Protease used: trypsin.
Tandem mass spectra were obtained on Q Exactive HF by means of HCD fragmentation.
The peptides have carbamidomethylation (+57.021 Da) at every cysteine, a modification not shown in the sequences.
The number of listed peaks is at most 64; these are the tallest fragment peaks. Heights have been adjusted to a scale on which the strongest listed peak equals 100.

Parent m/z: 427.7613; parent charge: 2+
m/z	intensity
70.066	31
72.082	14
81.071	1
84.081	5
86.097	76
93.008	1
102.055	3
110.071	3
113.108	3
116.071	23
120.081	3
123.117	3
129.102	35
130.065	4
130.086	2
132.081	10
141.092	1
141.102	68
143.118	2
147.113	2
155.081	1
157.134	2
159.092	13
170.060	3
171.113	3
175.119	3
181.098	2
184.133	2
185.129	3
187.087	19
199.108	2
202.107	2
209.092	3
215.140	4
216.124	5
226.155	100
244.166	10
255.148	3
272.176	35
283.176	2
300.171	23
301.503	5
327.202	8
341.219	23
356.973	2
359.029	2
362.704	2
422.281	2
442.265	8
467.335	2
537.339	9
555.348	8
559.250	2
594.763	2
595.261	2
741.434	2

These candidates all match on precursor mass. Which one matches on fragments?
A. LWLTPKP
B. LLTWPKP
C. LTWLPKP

A = LWLTPKP. How many b and y ions match? 7 for A, 4 for B and 5 for C.

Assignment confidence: 0.99
Identified fragments: 70.066 is imm. P, 84.081 is imm. K-NH3, 86.097 is imm. L/I, 116.071 is y_1+, 159.092 is imm. W, 171.113 is internal TP-CO, 181.098 is internal TP-H2O, 199.108 is internal TP, 215.140 is internal LT, 226.155 is y_2-H2O+, 244.166 is y_2+, 272.176 is a_2+, 300.171 is b_2+, 327.202 is internal TPK, 341.219 is y_3+, 362.704 is y_6-NH3++, 442.265 is y_4+, 537.339 is y_5-H2O+, 555.348 is y_5+, 741.434 is y_6+